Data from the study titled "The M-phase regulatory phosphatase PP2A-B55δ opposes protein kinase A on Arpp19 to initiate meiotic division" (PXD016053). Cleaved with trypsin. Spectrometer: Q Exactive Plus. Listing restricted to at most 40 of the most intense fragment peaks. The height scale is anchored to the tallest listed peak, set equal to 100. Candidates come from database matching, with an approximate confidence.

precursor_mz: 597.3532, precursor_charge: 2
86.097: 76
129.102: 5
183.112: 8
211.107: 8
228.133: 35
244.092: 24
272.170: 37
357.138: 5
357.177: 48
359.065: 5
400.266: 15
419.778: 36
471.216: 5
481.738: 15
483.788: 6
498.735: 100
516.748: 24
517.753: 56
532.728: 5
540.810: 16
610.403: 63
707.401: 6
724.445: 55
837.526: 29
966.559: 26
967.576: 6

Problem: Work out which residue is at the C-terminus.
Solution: That is arginine (R).

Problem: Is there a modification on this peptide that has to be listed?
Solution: No reportable modification.

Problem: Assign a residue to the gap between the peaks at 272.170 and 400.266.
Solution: A residue mass of 128.095, that of lysine (K), matches the observed gap of 128.096.

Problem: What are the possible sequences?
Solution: INEINPLKPR
ID confidence: almost certain, 99%

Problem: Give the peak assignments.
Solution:
- 86.097: immonium L/I
- 211.107: b2-17
- 228.133: b2
- 244.092: int NE
- 272.170: y2
- 357.177: b3
- 400.266: y3
- 471.216: int NEIN
- 483.788: y8^2+
- 540.810: y9^2+
- 610.403: y5
- 724.445: y6
- 837.526: y7
- 966.559: y8

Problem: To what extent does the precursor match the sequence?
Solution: Using the theoretical m/z of 597.3537, one obtains an error of -0.8 ppm.

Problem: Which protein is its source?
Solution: Neutral alpha-glucosidase AB (XELAEV_18022257mg, A0A974D4G3), residues 160 to 169; number of other genes with the same peptide: 2.

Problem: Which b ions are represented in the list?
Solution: b2 and b3.

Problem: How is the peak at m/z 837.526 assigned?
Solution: The peak at m/z 837.526 comes from y7, that is, the last 7 residues (INPLKPR), charge 1+.